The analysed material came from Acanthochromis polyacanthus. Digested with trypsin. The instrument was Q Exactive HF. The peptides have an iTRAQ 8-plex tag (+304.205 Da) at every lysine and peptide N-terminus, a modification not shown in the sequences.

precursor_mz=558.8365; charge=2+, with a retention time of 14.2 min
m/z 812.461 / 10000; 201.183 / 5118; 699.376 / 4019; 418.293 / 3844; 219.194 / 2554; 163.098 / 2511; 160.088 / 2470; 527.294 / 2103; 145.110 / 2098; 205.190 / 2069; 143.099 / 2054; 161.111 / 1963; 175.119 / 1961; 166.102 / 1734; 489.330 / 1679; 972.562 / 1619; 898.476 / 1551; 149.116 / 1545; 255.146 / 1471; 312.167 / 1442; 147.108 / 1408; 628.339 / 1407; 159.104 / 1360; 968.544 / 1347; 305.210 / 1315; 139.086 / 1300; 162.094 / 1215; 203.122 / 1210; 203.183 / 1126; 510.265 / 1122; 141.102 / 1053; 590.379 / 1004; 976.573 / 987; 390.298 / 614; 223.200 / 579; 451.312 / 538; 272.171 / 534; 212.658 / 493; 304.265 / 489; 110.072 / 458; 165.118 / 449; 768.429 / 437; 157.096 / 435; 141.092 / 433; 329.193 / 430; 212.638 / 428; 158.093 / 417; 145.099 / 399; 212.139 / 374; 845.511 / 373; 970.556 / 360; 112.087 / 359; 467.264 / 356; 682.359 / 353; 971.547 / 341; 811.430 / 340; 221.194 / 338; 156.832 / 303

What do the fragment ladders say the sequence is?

The precursor at m/z 558.8365, charge 2+, has a neutral mass of 1115.658 Da.

y series, C-terminal end first, starting from the mass of water plus a proton (19.018):
y1 175.119: +156.101 = R
y2 272.171: +97.052 = P
y3 329.193: +57.022 = G
y5 527.294: +198.101 = possibly P + T
y6 628.339: +101.045 = T
y7 699.376: +71.037 = A
The gap from the last y ion to the whole peptide (MH+) is 417.29, which corresponds to L/I with the terminal +304.21

With a proton (1.007) as the starting point, the b ladder from the N-terminus reads:
b1 418.293: +417.286 = L/I with the terminal +304.21
b2 489.330: +71.037 = A
b3 590.379: +101.049 = T
b(n) 845.511: +255.132 = an unresolved gap
What remains between the final b ion and the whole peptide (MH+, less water)? 253.14 = possibly P + R

Putting the steps together: LAT[gap 198.101]GPR. This is not a full sequence. I and L are not distinguished.

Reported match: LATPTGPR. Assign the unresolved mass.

198.101: PT, 198.100 by calculation
Whole peptide: calculated 1115.661 Da, measured 1115.658.

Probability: 99%
Identified fragments: 699.376 is y7, 418.293 is b1, 527.294 is y5, 175.119 is y1, 489.330 is b2, 255.146 is y2-NH3, 312.167 is y3-NH3, 628.339 is y6, 305.210 is cleaved tag, 510.265 is y5-NH3, 590.379 is b3, 390.298 is a1, 272.171 is y2, 329.193 is y3, 158.093 is y1-NH3, 845.511 is b6, 112.087 is Imm-R-NH3, 682.359 is y7-NH3